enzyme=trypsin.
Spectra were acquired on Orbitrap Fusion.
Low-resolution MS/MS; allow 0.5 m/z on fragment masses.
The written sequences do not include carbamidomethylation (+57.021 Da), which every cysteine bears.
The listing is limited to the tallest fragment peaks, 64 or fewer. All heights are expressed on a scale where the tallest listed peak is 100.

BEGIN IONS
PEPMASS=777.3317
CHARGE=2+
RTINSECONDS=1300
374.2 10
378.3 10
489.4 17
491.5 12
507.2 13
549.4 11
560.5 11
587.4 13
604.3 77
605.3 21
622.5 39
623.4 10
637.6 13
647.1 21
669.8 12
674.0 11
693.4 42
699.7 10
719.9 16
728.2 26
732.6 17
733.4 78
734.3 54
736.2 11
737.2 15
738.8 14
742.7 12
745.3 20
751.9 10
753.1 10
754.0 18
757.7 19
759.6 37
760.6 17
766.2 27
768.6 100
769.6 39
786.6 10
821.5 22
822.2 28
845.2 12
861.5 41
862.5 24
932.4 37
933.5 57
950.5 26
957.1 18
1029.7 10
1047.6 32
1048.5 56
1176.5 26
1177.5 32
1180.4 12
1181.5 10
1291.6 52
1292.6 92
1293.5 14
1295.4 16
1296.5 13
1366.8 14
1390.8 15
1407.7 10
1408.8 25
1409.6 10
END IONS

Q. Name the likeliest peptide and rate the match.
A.
1) VYDEDAQEDDNLK (0.99)

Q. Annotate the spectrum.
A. 768.6 parent-H2O^2 | 733.4 y6 | 604.3 y5 or b5-H2O | 1291.6 y11 | 693.4 b6 | 861.5 y7 | 622.5 b5 | 932.4 y8 | 1047.6 y9 | 1176.5 y10 | 950.5 b8 | 728.2 y12^2 | 862.5 y7 13C | 821.5 b7 | 489.4 y4 | 507.2 b4 | 1180.4 b10 | 623.4 b5 13C | 1181.5 b10 13C | 378.3 b3 | 1407.7 b12 | 374.2 y3

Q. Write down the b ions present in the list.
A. b3, b4, b5, b6, b7, b8, b10 and b12.

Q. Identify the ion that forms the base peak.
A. m/z 768.6 represents parent-H2O^2, namely the whole peptide after loss of water.

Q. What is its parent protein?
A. GTPase Der (der, A0AAC9W401), residues 167 to 179.

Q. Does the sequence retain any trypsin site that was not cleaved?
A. The peptide contains none.